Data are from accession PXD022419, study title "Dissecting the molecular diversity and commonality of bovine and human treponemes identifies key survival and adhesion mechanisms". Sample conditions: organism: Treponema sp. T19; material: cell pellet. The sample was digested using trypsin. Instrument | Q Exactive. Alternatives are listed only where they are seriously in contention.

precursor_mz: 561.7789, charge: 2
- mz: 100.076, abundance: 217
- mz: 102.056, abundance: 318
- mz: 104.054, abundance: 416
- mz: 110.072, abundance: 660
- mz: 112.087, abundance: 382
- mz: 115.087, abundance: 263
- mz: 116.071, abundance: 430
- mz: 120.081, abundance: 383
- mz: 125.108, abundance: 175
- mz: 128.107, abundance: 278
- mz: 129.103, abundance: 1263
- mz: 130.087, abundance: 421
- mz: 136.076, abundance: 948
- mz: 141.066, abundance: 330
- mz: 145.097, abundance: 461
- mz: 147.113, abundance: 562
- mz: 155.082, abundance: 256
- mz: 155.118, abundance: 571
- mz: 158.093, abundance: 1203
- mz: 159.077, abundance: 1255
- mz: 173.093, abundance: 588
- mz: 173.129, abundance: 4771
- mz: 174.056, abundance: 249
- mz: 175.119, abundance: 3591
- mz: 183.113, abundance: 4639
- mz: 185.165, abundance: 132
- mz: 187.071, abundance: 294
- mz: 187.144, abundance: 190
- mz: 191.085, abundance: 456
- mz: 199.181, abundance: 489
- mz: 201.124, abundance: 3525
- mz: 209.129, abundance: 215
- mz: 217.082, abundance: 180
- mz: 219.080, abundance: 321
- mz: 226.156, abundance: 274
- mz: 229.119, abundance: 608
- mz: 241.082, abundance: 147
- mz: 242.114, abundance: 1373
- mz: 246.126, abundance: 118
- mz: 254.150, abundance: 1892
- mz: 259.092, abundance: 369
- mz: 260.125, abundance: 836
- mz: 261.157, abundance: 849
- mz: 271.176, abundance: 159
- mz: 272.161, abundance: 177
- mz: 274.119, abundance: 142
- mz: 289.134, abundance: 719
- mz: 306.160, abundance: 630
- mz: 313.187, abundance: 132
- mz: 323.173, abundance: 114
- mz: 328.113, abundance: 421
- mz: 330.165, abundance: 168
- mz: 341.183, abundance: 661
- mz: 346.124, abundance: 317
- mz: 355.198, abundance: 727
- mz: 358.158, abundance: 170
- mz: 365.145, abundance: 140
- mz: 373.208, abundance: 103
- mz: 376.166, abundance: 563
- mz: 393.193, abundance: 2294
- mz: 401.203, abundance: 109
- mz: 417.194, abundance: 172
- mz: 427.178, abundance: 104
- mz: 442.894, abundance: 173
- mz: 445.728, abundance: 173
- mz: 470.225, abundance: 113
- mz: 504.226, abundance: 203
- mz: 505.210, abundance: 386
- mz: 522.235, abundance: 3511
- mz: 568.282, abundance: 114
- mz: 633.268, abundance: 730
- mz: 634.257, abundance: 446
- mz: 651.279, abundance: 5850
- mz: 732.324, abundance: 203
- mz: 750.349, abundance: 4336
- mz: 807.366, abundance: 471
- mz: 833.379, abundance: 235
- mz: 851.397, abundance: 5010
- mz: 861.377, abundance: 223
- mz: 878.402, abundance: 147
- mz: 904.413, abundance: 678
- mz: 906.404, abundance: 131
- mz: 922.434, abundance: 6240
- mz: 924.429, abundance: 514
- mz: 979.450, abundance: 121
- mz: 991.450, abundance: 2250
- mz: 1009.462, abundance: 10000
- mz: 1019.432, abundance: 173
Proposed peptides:
1. ISATVEESMR	confident
Modified residues: none
Chemical formula: C45H79N13O18S
Calculated mass: 1121.5387 Da
Precursor mass error: +4.1 ppm
Backbone bonds with an ion: 9 of 9
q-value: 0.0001
Precursor neutral mass: 1121.543 Da
Residues whose order the peaks leave open: none
What each peak is:
- 102.056: Imm-E
- 104.054: Imm-M
- 112.087: Imm-R-NH3
- 141.066: internal-SA-H2O
- 145.097: internal-AT-CO
- 155.082: internal-AT-H2O
- 158.093: y1-NH3
- 159.077: internal-SA
- 173.093: internal-AT
- 173.129: a2
- 175.119: y1
- 183.113: b2-H2O
- 191.085: internal-SM-CO
- 201.124: b2
- 217.082: internal-ES
- 219.080: internal-SM
- 229.119: internal-VE
- 241.082: internal-EE-H2O
- 242.114: internal-SAT-H2O
- 254.150: b3-H2O
- 259.092: internal-EE
- 260.125: internal-SAT
- 272.161: b3
- 289.134: y2-NH3
- 306.160: y2
- 328.113: internal-EES-H2O
- 330.165: internal-TVE
- 346.124: internal-EES
- 355.198: b4-H2O
- 373.208: b4
- 376.166: y3-NH3
- 393.193: y3
- 401.203: internal-ATVE
- 417.194: y7-H2O^2+
- 504.226: y4-H2O
- 505.210: y4-NH3
- 522.235: y4
- 633.268: y5-H2O
- 634.257: y5-NH3
- 651.279: y5
- 750.349: y6
- 833.379: y7-H2O
- 851.397: y7
- 904.413: y8-H2O
- 922.434: y8
- 991.450: y9-H2O
- 1009.462: y9